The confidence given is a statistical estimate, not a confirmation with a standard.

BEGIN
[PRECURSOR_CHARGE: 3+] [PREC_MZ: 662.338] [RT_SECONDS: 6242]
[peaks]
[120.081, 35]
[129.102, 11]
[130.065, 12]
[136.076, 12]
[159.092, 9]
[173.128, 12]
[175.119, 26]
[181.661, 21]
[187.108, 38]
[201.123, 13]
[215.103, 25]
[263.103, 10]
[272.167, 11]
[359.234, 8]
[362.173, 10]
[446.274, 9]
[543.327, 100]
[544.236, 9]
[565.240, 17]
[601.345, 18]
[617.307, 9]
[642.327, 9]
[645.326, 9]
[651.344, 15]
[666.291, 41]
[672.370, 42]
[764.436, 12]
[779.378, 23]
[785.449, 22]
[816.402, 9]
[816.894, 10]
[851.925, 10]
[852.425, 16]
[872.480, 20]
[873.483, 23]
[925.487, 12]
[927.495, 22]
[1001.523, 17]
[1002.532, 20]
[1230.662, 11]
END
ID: DVLGGAGWDIESLEPATVR - 90%
Chemical formula: C87H137N23O30 | Monoisotopic mass: 1983.9902 Da | Precursor neutral mass: 1983.992 Da | Order not shown by the fragments: D1-V2, L3-I10, A16-V18
Peaks accounted for: immonium W (159.092); int SL-CO (173.128); y1 (175.119); a2 (187.108); int SL (201.123); b2 (215.103); y5++ (272.167); y4 (446.274); y5 (543.327); y6 (672.370); y7 (785.449); y8 (872.480); y9 (1001.523); y9 13C (1002.532)

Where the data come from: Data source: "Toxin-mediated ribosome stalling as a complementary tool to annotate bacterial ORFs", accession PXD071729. The sample is from Mycobacterium tuberculosis H37Rv. Enzyme: trypsin. The mass spectrometer used for acquisition was Orbitrap Eclipse.